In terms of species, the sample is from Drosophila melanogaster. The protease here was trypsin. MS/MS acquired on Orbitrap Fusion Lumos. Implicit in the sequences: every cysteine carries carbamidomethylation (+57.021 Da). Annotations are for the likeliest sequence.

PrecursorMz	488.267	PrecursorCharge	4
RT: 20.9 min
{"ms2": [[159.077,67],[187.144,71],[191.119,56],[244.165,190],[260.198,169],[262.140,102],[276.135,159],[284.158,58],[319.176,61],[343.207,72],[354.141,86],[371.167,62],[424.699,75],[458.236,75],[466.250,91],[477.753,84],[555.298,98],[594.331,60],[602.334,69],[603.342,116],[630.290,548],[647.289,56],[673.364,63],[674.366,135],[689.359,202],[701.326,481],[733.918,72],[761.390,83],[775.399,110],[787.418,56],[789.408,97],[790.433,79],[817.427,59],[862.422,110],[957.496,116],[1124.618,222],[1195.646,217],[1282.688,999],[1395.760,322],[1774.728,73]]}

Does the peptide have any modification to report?
No modification to report.

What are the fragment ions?
262.140 = y2 +DK, 689.359 = y6, 817.427 = y7 +K, 477.753 = y8++ +H, 1124.618 = y10 +GL, 1195.646 = y11 +A, 1282.688 = y12 +S, 1395.760 = y13 +L, 790.433 = y15++ +LA, 371.167 = b3 +QNQ, 555.298 = b5 +LA, 354.141 = b3-NH3, 466.250 = b4-H2O, 159.077 = int. SA

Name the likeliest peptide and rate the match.
QNQLALSAGLHKPSKDDK
Probability: 0.99
Other candidates: none in contention

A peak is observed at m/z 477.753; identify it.
That peak, m/z 477.753, is y8++: the last 8 residues (HKPSKDDK), charge 2+.

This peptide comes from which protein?
LP18708p (nocte, Q9W2U7), residues 1252 to 1269.

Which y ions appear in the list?
y2, y6, y7, y8, y10, y11, y12, y13 and y15.